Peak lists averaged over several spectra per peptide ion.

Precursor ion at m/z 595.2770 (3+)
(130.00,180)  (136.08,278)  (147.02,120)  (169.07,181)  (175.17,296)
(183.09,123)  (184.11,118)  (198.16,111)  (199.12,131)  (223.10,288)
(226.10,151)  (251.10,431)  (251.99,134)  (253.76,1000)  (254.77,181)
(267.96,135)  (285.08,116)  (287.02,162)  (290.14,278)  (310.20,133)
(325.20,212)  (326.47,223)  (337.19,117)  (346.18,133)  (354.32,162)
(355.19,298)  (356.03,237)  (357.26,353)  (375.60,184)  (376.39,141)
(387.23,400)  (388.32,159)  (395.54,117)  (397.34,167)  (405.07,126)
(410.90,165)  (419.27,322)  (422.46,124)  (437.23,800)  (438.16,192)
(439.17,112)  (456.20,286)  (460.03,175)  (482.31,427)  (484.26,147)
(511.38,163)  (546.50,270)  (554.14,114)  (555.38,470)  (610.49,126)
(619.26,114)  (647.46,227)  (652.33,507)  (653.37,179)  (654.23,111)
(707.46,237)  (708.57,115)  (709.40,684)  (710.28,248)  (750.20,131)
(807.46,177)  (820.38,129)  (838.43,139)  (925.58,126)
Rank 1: HIWPLNSEGPVS[Phospho]PDR, probability 0.99
Elemental formula: C76H115N22O26P
Intensity explained: 40%
Bond coverage: 8 of 14
Interpreted peaks: 175.17 = y1, 290.14 = y2, 387.23 = y3, 554.14 = y4, 750.20 = y6, 251.10 = b2, 437.23 = b3, 647.46 = b5, 456.20 = y4-H3PO4, 555.38 = y5-H3PO4, 652.33 = y6-H3PO4, 709.40 = y7-H3PO4, 355.19 = y7-H3PO4^2, 838.43 = y8-H3PO4, 419.27 = b3-H2O, 438.16 = b3+i, 710.28 = y7-H3PO4+i

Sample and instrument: Origin (species): Zea mays. The spectra were recorded with HCD fragmentation. Expect fragment mass errors of up to 0.5 m/z.